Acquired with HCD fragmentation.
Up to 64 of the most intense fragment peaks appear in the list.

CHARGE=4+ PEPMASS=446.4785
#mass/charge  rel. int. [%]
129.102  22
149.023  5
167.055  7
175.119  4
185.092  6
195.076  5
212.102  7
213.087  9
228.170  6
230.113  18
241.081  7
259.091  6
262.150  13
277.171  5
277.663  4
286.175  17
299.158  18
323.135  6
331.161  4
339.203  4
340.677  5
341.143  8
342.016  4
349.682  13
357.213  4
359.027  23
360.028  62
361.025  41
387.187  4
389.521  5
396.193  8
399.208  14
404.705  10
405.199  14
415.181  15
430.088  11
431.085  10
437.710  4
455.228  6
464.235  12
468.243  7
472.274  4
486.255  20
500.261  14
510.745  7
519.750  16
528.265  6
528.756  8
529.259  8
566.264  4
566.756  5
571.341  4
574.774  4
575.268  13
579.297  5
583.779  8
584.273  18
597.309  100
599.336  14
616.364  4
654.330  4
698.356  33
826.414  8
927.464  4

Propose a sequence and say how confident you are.
* VKEEIQETQTPTHSR (firm)

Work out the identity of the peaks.
ion	m/z
y5	597.309
y6	698.356
b4	486.255
y10-17(2+)	584.273
int TQ	230.113
y5(2+)	299.158
y9-18(2+)	519.750
y7-17(2+)	405.199
y4	500.261
b5	599.336
y3	399.208
y6(2+)	349.682
y2	262.150
y8(2+)	464.235
y7-18(2+)	404.705
y7	826.414
y9(2+) M+1	529.259
y10-18(2+)	583.779
y9(2+)	528.756
int EE-18	241.081
int TQ-18	212.102
b4-18	468.243
int EE	259.091
b2	228.170
y8-18(2+)	455.228
y5-18	579.297
y6-18(2+)	340.677
int KEE	387.187
a5	571.341
y8	927.464
int TQT	331.161
b3-18	339.203
b3	357.213
y1	175.119

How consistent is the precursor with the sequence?
The error is -3.3 ppm relative to the theoretical m/z of 446.4800.

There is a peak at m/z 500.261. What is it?
Ion: y4. m/z: 500.261. Corresponds to the last 4 residues (THSR), charge 1+.